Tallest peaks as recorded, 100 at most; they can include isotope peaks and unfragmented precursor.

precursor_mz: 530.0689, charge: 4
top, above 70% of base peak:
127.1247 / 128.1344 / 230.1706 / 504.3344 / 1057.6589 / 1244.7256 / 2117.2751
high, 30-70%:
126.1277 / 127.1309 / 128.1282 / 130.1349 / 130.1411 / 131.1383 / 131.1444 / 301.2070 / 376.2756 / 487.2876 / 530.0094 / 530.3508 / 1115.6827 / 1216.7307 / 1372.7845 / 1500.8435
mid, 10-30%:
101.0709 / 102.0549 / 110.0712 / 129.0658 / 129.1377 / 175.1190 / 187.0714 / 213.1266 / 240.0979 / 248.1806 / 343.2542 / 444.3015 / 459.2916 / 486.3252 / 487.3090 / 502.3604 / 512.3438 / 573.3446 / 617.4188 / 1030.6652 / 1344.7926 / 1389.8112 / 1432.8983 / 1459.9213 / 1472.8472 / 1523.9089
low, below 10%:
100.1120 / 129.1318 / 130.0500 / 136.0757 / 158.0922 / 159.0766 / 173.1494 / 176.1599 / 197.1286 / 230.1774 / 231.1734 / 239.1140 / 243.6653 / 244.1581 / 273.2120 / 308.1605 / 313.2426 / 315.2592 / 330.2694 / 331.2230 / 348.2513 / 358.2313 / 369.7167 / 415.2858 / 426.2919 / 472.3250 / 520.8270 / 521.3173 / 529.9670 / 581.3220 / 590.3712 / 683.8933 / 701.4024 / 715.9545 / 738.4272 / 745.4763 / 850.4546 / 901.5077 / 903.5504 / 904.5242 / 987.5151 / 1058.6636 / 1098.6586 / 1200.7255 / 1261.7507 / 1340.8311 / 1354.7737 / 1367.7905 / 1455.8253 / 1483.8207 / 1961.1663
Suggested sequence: [TMT6plex]-LTEQK[TMT6plex]GEQQIQK[TMT6plex]
Certainty: 99%
Mods: a TMT 6/10/11-plex tag on the N-terminus, a TMT 6/10/11-plex tag on K5 and a TMT 6/10/11-plex tag on K12 | Calculated monoisotopic mass: 2116.2461 Da | Precursor mass error: +0.2 ppm | Intensity explained: 60% | Backbone bonds with an ion: 10 of 11 | Residues the ladder does not order: K5-G6
Labelled peaks: 101.0709 (imm Q); 102.0549 (imm E); 126.1277 (reporter ion); 127.1247 (reporter ion); 127.1309 (reporter ion); 128.1282 (reporter ion); 128.1344 (reporter ion); 129.1318 (reporter ion); 129.1377 (reporter ion); 130.1349 (reporter ion); 130.1411 (reporter ion); 131.1383 (reporter ion); 131.1444 (reporter ion); 230.1706 (tag ion); 231.1734 (tag ion 13C); 244.1581 (y2-NH3++); 315.2592 (a1); 343.2542 (b1); 376.2756 (y1); 426.2919 (b2-H2O); 444.3015 (b2); 486.3252 (y2-H2O); 487.3090 (y2-NH3); 504.3344 (y2); 520.8270 (b5-H2O++); 521.3173 (b5-NH3++); 573.3446 (b3); 617.4188 (y3); 701.4024 (b4); 745.4763 (y4); 1098.6586 (b6-NH3); 1115.6827 (b6); 1216.7307 (a7); 1244.7256 (b7); 1344.7926 (a8); 1354.7737 (b8-H2O); 1372.7845 (b8); 1472.8472 (a9); 1483.8207 (b9-NH3); 1500.8435 (b9)

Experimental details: Source organism: Homo sapiens. The sample: material: esophageal biopsy; multiplexed: Barrett's esophagus, paired adjacent normal and non-Barrett's control biopsies. Proteolytic enzyme: trypsin. Spectrometer: Q Exactive HF-X. Charge deconvolution was applied to those fragments whose charge was readable.